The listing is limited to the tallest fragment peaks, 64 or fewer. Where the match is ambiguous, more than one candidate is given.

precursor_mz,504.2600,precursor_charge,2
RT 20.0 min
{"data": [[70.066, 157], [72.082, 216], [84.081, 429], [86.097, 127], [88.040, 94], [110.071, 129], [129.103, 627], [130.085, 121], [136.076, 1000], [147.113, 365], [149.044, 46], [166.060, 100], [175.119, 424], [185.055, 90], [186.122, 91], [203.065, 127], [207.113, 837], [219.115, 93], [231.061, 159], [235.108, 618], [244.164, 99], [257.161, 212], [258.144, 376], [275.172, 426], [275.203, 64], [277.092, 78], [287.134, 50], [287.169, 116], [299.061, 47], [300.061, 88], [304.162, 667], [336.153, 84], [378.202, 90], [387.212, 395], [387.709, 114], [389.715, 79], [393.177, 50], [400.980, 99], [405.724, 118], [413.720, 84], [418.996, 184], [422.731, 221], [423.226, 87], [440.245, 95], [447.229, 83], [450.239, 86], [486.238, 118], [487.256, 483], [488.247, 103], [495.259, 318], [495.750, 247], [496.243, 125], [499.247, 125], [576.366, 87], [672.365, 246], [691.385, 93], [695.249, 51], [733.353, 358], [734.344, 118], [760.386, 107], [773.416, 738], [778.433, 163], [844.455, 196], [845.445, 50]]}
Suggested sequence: YATGKPDQK 0.99
Modifications: none
Chemical formula: C44H70N12O15
Precursor mass error: -2.9 ppm
Matched intensity: 65%
Cleavages seen: 7 of 8
Protein match: StAR-related lipid transfer protein 13 (STARD13, Q9Y3M8)
Protein's organism: Homo sapiens
Neutral mass: 1006.505 Da
Ion assignments:
immonium Y: 136.076
a2: 207.113
y7: 773.416
y1-H2O: 129.103
b2: 235.108
y4: 487.256
immonium K-NH3: 84.081
y2: 275.172
y7(2+): 387.212
y2-NH3: 258.144
y1: 147.113
b7: 733.353
prec-H2O(2+): 495.259
prec-NH3(2+): 495.750
y6: 672.365
y8(2+): 422.731
y2-H2O: 257.161
y8: 844.455
immonium P: 70.066
y1-NH3: 130.085
TGK internal: 287.169
immonium D: 88.040
GK internal: 186.122
y7-H2O(2+): 378.202
b3: 336.153
b4: 393.177

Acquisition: In terms of species, the sample is from Homo sapiens. Sample details: material: glioblastoma cell line cells. Frag. method: HCD.